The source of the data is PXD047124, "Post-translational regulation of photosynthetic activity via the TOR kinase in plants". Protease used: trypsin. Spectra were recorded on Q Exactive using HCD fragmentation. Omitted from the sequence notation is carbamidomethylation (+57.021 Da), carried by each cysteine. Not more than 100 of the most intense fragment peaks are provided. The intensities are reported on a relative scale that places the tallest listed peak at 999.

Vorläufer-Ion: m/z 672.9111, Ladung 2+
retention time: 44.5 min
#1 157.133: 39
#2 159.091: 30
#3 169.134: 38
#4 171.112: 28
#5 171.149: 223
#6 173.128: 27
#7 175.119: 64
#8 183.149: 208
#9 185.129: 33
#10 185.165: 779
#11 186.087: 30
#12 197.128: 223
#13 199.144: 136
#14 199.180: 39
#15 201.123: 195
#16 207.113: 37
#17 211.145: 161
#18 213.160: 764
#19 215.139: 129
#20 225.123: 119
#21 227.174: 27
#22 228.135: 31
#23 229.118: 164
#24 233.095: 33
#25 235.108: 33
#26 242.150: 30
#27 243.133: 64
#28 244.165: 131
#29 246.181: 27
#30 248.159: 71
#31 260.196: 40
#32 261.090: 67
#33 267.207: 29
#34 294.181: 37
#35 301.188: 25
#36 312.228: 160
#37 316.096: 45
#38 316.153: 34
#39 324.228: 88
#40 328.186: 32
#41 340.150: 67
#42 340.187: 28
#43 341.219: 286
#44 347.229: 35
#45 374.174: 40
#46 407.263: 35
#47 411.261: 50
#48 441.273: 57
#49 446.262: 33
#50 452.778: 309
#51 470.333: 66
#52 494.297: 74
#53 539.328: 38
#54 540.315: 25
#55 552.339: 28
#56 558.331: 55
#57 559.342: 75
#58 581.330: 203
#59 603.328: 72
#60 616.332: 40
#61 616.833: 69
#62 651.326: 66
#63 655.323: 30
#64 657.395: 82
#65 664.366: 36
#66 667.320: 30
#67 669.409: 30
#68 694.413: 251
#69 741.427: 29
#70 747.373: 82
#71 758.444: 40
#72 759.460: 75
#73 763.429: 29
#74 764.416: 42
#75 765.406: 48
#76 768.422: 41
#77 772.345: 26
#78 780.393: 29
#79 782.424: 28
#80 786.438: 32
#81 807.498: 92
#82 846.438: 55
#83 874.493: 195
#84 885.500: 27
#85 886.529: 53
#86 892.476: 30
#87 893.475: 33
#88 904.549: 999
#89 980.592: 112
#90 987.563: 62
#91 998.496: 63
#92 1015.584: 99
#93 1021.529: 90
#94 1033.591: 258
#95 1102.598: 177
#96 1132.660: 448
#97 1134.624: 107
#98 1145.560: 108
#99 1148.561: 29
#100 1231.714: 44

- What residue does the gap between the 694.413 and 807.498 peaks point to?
  The match is leucine or isoleucine (L/I): gap 113.085, residue mass 113.084.

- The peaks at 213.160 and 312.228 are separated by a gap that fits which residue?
  The distance between the peaks is 99.068, which fits the residue mass of valine (V), 99.068.

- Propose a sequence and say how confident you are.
  LVVEPLLSFVTK
Confidence: very strong

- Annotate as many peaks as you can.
  904.549 → y8+
185.165 → a2+
213.160 → b2+
1132.660 → y10+
452.778 → y8++
1033.591 → y9+
694.413 → y6+
171.149 → internal VV-CO
183.149 → internal PL-CO
581.330 → y5+
201.123 → internal LS
229.118 → internal VE
211.145 → internal PL
312.228 → b3+
199.144 → internal VV
1015.584 → y9-H2O+
807.498 → y7+
324.228 → internal PLL
657.395 → internal PLLSFV
494.297 → y4+
248.159 → y2+
441.273 → b4+
558.331 → internal PLLSF
411.261 → internal PLLS
199.180 → internal LL-CO
207.113 → internal SF-CO
347.229 → y3+
235.108 → internal SF
328.186 → internal VVE
340.187 → internal EPL
227.174 → internal LL
173.128 → internal LS-CO

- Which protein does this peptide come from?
  Conserved oligomeric Golgi complex subunit 3 (LOC104233327, A0A1U7X5Q8, Nicotiana sylvestris), residues 652 to 663 (shared; other genes: 3).

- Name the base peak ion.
  The peak at m/z 904.549 is the ion y8+, which here means the last 8 residues (PLLSFVTK), charge 1+.